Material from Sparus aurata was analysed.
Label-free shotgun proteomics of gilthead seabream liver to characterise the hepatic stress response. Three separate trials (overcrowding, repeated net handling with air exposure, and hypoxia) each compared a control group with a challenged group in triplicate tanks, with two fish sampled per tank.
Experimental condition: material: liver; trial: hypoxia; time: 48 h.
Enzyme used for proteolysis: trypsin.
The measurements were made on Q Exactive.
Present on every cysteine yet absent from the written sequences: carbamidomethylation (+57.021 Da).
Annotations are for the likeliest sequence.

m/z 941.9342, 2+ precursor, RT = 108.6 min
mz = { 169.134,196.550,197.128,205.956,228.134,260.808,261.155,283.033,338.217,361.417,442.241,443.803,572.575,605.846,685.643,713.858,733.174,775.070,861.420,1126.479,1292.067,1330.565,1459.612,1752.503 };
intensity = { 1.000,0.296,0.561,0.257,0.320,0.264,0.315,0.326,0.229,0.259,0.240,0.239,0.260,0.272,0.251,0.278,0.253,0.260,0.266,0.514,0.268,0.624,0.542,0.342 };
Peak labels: {"y2 +NK": 261.16, "y9": 1126.48, "y11 +GF": 1330.57, "y12 +E": 1459.61, "b2 +IN": 228.13}
Plausible peptides:
- INPVEGFSANWDYENK (0.90)
Modified residues: none
Molecular formula: C85H119N21O28
Cleavages seen: 5 of 15
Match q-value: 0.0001
Observed mass: 1881.854 Da